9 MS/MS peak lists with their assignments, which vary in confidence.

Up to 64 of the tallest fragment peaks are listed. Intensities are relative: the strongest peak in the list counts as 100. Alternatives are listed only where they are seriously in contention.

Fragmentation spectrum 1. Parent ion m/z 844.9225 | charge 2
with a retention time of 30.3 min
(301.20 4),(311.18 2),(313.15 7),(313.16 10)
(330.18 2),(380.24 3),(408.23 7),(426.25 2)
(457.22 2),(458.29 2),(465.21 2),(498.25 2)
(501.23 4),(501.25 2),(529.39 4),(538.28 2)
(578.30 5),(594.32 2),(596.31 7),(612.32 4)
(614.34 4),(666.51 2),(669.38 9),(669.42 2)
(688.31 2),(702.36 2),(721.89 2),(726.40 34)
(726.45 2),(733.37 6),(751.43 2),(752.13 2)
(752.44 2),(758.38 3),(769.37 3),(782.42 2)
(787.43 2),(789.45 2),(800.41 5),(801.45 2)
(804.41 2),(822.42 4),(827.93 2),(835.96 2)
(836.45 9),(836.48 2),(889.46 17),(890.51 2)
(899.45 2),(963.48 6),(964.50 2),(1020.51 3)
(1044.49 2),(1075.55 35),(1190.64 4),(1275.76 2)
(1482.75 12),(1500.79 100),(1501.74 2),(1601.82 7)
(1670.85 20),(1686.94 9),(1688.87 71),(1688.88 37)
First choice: STPQSIWYGPDRPK[Carbamidomethyl] [uncertain, 40%]; STPQSIWYGPD[Carbamidomethyl]RPK [outside chance, 30%]; none of these [outside chance, 30%]
Ion assignments for the leading candidate:
y12 1500.79
precursor 1688.87
y8 1075.55
y6 726.40
y7 889.46
y12-18 1482.75
y5 669.38
y13 1601.82
int. PQS 313.15
b6-18 596.31
b8 963.48
b7 800.41
b5 501.23
y2 301.20
b9 1020.51
y11^2+ 702.36
y8^2+ 538.28

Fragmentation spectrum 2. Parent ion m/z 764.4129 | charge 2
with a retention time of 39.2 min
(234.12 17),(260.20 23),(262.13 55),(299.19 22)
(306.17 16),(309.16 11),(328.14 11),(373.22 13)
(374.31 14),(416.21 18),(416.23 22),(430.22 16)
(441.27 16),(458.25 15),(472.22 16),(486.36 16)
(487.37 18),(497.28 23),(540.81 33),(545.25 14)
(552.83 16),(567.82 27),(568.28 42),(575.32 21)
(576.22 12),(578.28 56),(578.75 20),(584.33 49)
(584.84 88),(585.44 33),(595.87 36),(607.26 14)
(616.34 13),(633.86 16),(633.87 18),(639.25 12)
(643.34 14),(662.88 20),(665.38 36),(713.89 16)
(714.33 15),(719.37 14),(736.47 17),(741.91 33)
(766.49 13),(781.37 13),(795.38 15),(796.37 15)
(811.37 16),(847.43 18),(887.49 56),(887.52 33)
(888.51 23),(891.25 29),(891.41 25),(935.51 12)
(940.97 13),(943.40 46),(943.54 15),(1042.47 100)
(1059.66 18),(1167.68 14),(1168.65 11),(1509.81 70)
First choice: no confident match

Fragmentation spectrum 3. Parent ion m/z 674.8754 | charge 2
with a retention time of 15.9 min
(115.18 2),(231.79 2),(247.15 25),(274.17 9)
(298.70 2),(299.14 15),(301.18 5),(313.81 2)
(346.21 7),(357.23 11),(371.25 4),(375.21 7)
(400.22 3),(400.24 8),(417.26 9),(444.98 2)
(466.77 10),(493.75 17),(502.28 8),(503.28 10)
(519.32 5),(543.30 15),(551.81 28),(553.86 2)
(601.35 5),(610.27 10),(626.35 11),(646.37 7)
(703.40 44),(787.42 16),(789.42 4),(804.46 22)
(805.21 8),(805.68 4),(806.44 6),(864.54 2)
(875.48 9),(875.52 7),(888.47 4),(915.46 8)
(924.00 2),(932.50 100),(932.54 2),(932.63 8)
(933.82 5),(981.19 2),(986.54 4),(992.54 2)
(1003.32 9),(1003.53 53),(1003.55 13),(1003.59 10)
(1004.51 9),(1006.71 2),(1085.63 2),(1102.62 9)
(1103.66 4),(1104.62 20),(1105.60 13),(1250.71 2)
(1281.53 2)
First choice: VFVAGATGQTGK[Carbamidomethyl]R [outside chance, 35%]; none of these [favoured, 65%]
Ion assignments:
b10 932.50
y6 703.40
y11^2+ 551.81
b2 247.15
y7-17 787.42
y11-17^2+ 543.30
y10 1003.55
y11 1102.62
y3 417.26
y8 875.48
y10^2+ 502.28
b10-17 915.46
y3-17 400.24
b3 346.21
b7 646.37

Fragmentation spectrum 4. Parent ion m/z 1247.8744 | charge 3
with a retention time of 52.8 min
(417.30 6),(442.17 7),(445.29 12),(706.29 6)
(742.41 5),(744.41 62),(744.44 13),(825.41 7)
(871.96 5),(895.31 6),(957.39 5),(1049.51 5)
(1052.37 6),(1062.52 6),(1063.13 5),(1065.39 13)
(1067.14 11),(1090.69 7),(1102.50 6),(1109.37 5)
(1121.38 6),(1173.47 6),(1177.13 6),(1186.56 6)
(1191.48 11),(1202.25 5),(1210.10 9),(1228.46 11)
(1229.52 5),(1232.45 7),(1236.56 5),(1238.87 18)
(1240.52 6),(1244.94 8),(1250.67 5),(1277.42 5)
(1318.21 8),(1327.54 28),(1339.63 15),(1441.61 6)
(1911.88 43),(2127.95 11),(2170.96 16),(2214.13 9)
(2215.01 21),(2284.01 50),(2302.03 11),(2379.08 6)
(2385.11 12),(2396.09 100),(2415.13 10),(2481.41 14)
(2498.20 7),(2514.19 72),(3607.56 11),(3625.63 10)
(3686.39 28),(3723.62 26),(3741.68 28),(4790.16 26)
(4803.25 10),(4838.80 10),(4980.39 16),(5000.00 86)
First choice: LFALNGQPNEEDEDPLESESSIVYDDEEENSEV [probable, 90%]
Ion assignments:
b23 2514.19
b7 744.41
b21-18 2284.01
b17 1911.88
y11 1327.54
b20 2215.01
y9 1065.39
b4 445.29
y10 1228.46
b19 2127.95
b21 2302.03
b32-17 3607.56
b22 2415.13
y6 706.29

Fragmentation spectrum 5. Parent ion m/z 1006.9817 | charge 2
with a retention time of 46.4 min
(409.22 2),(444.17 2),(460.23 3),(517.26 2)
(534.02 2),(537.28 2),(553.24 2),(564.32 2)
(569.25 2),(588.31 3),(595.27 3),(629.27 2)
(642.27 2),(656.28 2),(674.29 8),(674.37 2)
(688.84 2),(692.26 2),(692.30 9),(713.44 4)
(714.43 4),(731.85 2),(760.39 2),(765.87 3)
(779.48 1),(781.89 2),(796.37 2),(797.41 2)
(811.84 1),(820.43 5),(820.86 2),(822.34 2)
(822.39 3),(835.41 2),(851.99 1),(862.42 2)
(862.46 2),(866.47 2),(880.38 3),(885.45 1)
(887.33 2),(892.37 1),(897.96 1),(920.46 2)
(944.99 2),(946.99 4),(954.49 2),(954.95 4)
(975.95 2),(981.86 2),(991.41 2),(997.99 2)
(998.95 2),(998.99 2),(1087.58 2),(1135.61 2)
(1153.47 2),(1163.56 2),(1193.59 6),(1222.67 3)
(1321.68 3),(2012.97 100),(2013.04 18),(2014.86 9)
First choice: unassigned

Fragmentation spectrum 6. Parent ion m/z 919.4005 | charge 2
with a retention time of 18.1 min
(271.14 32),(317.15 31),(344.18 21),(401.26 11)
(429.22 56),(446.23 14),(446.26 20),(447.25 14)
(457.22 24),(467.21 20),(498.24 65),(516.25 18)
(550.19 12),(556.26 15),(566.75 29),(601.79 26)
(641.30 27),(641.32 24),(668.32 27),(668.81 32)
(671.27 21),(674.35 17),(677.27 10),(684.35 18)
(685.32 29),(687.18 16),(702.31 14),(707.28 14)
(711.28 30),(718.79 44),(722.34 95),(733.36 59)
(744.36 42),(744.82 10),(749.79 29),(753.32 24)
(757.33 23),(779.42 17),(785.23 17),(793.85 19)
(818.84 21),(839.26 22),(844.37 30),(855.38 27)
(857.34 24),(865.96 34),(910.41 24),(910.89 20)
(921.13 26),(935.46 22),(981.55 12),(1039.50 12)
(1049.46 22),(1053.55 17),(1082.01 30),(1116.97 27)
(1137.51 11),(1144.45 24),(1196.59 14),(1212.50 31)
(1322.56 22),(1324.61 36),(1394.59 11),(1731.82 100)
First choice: [Carbamidomethyl]-AAAASSWSDNSGTESSPR [uncertain, 40%]; none of these [uncertain, 60%]
Ion assignments:
b6-18 498.24
y7 733.36
b5 429.22
b3 271.14
int. AASS 317.15
y17^2+ 855.38
b12-18 1144.45
precursor-18^2+ 910.41
y12 1322.56
y10 1049.46
precursor-17^2+ 910.89
b6 516.25
b7 702.31
y4 446.23

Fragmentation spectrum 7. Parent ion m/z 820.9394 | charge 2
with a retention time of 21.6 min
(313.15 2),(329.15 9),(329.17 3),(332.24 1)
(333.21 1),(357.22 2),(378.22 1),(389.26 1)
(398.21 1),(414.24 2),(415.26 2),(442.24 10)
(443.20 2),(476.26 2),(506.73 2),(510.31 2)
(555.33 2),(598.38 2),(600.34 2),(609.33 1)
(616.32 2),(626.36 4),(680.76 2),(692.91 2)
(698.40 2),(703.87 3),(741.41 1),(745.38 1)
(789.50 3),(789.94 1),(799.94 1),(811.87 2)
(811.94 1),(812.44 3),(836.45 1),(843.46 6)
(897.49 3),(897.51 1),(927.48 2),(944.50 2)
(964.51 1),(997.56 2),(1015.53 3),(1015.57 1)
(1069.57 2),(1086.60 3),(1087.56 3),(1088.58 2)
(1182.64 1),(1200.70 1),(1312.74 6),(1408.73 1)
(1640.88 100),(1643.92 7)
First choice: [Carbamidomethyl]-AEAILAATNNRPTNK [outside chance, 35%]; AE[Carbamidomethyl]AILAATNNRPTNK [outside chance, 5%]; none of these [uncertain, 60%]
Ion assignments for the leading candidate:
b4 442.24
b3 329.15
y12 1312.74
y7 843.46
b6 626.36
y9 1015.53
precursor-17^2+ 812.44
y10-17 1069.57
y8 944.50
y8-17 927.48
a4 414.24
y11^2+ 600.34
precursor-18^2+ 811.94
b11 1182.64

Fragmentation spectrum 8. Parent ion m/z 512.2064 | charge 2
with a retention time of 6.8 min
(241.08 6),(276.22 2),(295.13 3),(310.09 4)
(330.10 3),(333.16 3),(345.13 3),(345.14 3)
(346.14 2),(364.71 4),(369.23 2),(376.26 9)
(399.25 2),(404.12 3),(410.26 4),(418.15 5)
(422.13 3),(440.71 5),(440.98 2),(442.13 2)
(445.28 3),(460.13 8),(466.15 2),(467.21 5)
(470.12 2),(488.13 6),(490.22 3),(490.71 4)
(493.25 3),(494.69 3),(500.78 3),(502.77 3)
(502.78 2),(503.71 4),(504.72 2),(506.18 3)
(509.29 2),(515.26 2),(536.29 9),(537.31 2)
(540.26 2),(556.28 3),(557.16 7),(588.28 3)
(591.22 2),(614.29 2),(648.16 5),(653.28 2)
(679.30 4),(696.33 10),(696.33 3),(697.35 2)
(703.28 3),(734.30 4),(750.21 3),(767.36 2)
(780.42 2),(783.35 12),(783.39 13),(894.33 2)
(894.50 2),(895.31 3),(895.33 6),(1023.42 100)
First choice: C[Pyro-carbamidomethyl]PSC[Carbamidomethyl]C[Carbamidomethyl]TKK [probable, 90%]
Ion assignments:
y6 783.35
y5 696.33
y3 376.26
y4 536.29
a4 460.13
b4 488.13
y7^2+ 440.71
b5 648.16
y5-17 679.30
b4-18 470.12

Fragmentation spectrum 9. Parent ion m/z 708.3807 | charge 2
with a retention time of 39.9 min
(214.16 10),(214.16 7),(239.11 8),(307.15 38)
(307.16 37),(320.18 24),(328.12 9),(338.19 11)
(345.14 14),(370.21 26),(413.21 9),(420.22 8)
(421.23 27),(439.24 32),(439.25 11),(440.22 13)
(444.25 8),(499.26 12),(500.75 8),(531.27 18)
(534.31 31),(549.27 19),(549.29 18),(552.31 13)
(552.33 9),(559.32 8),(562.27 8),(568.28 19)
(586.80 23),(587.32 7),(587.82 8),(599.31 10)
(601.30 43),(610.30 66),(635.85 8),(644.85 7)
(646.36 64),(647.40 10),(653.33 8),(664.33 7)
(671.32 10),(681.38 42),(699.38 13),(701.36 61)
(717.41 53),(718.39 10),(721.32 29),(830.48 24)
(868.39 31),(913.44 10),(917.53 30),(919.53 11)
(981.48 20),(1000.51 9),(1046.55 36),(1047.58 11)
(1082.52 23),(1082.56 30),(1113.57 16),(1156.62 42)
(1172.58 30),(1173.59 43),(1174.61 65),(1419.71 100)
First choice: [Carbamidomethyl]-ALQESLASELAAR [favoured, 65%]; none of these [outside chance, 35%]
Ion assignments:
y11 1174.61
y6 646.36
y7 717.41
y11-18 1156.62
y10 1046.55
y9 917.53
b3 370.21
y8 830.48
b10-17 1082.52
b5-18 568.28
int. QES 345.14
b6 699.38
b4 499.26
a2 214.16
y5 559.32
y12-17^2+ 635.85
y11^2+ 587.82

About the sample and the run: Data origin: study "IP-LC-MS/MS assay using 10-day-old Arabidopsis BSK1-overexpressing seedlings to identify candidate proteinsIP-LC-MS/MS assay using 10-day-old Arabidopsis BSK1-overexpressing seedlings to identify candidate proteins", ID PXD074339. Taxonomy: Arabidopsis thaliana. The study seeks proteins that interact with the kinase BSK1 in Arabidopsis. Conditions of this sample: material: seedlings; time: 10 days; extract: anti-GFP immunoprecipitation. Enzymatic digestion was performed using trypsin. The measurements used timsTOF Pro as the mass spectrometer and CID for fragmentation.